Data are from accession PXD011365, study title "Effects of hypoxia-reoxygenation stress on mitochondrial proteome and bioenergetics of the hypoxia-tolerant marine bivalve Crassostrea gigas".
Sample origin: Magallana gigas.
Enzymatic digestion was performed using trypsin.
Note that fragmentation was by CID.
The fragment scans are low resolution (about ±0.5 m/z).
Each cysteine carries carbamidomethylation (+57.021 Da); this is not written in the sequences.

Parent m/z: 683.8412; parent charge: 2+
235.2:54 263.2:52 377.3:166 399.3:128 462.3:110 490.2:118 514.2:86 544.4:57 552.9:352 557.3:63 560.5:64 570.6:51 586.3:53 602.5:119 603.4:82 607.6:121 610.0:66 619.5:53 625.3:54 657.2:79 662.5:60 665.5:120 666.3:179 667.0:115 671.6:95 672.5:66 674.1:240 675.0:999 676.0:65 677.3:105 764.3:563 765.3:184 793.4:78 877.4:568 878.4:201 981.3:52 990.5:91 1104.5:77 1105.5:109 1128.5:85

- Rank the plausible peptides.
  YVNILSYDHSR
Probability: 0.99

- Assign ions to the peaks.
  675.0 [prec-H2O²⁺], 877.4 [y7], 764.3 [y6], 552.9 [y9²⁺], 878.4 [y7 M+1], 765.3 [y6 M+1], 377.3 [b3], 399.3 [y3], 602.5 [y10²⁺], 490.2 [b4], 462.3 [a4], 1105.5 [b9], 677.3 [y5], 990.5 [y8], 514.2 [y4], 603.4 [b5], 1104.5 [y9], 235.2 [a2], 586.3 [b5-NH3], 263.2 [b2]

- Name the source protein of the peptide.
  protein-tyrosine-phosphatase (A0A8W8J8L1), residues 879 to 889; it is shared, with other genes numbering 2.

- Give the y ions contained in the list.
  y3, y4, y5, y6, y7, y8, y9 and y10.

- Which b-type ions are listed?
  b2, b3, b4, b5 and b9.